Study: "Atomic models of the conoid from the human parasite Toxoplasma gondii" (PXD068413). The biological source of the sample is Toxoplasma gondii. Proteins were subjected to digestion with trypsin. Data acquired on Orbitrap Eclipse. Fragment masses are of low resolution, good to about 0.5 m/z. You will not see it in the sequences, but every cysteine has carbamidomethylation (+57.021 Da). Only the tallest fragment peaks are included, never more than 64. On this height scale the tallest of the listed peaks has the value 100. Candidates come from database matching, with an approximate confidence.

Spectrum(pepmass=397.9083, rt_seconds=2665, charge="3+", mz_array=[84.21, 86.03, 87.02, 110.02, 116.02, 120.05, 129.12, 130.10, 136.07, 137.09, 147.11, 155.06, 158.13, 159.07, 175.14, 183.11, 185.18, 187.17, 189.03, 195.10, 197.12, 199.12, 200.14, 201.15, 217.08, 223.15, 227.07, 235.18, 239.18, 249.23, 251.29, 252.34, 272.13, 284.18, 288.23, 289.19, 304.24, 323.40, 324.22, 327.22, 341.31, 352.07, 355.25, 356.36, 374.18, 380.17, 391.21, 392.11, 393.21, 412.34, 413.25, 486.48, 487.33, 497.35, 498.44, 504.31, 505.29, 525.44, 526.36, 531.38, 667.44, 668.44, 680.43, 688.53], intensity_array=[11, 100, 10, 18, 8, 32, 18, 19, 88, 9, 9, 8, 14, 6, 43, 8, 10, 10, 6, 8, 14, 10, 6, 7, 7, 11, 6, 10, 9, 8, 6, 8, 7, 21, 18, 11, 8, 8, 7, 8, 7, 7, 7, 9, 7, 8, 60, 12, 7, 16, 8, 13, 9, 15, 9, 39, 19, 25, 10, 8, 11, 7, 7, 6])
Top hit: KLVALYLSER (confident, 99%)
Chemical formula: C55H94N14O15; Theoretical neutral mass: 1190.7023 Da; Mass error: +0.6 ppm; Explained intensity: 47%; Taxon: Toxoplasma gondii; Precursor neutral mass: 1190.703 Da; Stretches of unproven order: K1-V3
Peaks accounted for: 175.14 y1, 304.24 y2, 391.21 y3, 504.31 y4, 667.44 y5, 341.31 b3, 412.34 b4, 525.44 b5, 688.53 b6, 158.13 y1-NH3, 374.18 y3-NH3, 86.03 imm L/I, 136.07 imm Y, 392.11 y3 iso1, 526.36 b5 iso1